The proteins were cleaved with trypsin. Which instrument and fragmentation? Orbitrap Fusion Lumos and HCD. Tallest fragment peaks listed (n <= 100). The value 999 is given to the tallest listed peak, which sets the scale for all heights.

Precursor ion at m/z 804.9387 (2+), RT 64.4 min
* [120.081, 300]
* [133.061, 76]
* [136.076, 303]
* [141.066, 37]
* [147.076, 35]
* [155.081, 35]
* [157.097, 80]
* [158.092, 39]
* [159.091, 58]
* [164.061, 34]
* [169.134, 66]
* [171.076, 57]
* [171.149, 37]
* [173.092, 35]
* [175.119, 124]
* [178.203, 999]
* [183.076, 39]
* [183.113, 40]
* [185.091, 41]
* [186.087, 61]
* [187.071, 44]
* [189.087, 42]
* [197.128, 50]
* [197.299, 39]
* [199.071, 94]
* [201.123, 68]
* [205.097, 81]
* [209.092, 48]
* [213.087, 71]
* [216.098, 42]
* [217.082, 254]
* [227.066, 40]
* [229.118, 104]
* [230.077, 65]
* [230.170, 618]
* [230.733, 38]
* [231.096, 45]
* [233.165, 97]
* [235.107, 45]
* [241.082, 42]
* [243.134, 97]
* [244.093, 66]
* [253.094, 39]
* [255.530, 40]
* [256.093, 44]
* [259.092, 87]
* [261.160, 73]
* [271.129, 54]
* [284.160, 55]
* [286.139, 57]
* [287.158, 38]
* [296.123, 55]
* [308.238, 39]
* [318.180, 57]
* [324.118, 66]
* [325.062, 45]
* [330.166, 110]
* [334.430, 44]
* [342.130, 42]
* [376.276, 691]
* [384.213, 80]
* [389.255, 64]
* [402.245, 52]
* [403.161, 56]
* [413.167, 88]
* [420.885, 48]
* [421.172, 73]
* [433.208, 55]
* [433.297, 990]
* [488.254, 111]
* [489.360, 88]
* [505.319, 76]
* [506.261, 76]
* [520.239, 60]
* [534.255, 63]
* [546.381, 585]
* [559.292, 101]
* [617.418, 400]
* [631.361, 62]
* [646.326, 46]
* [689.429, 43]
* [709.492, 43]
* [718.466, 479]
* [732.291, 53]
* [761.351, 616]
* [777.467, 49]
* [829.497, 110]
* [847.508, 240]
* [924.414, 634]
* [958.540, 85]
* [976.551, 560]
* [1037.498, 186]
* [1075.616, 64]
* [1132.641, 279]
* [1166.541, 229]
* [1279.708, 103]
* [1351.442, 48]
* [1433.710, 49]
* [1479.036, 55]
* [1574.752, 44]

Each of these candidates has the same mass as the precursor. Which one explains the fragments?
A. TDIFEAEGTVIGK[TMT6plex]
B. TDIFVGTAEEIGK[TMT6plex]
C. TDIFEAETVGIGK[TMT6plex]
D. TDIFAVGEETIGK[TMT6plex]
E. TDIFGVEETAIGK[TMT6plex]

Which one? E, TDIFGVEETAIGK[TMT6plex]. Count of matched b and y ions: 7 for A, 8 for B, 7 for C, 7 for D and 13 for E.

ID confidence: confident
Fragment annotation: 120.08 immonium F, 155.08 int TA-H2O, 157.10 int GV, 173.09 int TA, 189.09 a2, 199.07 b2-H2O, 201.12 int DI-CO, 205.10 int FG, 213.09 int ET-H2O, 217.08 b2, 229.12 int DI, 230.17 whole tag, 231.10 int ET, 233.17 int IF-CO, 241.08 int EE-H2O, 259.09 int EE, 261.16 int IF, 286.14 int GVE, 318.18 int IFG, 330.17 b3, 376.28 y1, 433.21 int DIFG, 433.30 y2, 506.26 a5, 534.26 b5, 546.38 y3, 617.42 y4, 718.47 y5, 829.50 y6-H2O, 847.51 y6, 958.54 y7-H2O, 976.55 y7, 1075.62 y8, 1132.64 y9, 1279.71 y10